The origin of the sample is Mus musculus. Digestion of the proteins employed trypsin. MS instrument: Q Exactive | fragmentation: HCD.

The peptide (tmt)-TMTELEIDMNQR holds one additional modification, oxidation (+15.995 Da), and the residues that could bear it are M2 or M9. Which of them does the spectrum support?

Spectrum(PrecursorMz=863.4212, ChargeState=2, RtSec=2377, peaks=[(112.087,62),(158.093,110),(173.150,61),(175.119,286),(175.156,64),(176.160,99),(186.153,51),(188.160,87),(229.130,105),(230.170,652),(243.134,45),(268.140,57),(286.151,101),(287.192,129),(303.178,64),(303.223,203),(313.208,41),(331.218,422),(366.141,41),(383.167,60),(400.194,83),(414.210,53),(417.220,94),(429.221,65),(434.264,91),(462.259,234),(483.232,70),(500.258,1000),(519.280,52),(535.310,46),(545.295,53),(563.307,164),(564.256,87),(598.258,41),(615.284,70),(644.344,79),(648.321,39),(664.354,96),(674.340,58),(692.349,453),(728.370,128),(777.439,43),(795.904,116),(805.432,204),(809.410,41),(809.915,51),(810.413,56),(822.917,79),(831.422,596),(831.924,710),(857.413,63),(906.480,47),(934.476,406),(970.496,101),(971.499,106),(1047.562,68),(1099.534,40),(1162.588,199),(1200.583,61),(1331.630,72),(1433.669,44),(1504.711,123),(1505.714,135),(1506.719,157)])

Evidence: b2+ at 462.259, b4+ at 692.349 and b6+ at 934.476. Fits M9. Does not fit M2. The modification sits at M9, so the peptide is (tmt)-TMTELEIDM(ox)NQR.

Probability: 99%
Ions assigned: 112.087 is R-NH3 immonium | 158.093 is y1-NH3+ | 175.119 is y1+ | 230.170 is intact tag | 286.151 is y2-NH3+ | 303.178 is y2+ | 303.223 is a1+ | 331.218 is b1+ | 400.194 is y3-NH3+ | 417.220 is y3+ | 434.264 is a2+ | 462.259 is b2+ | 500.258 is y4-CH4SO+ | 535.310 is a3+ | 545.295 is b3-H2O+ | 563.307 is b3+ | 564.256 is y4+ | 615.284 is y5-CH4SO+ | 664.354 is a4+ | 674.340 is b4-H2O+ | 692.349 is b4+ | 728.370 is y6-CH4SO+ | 777.439 is a5+ | 805.432 is b5+ | 831.422 is precursor-CH4SO++ | 831.924 is precursor-CH4SO++ 13C | 857.413 is y7-CH4SO+ | 906.480 is a6+ | 934.476 is b6+ | 970.496 is y8-CH4SO+ | 971.499 is y8-CH4SO+ 13C | 1047.562 is b7+ | 1099.534 is y9-CH4SO+ | 1162.588 is b8+ | 1200.583 is y10-CH4SO+ | 1331.630 is y11-CH4SO+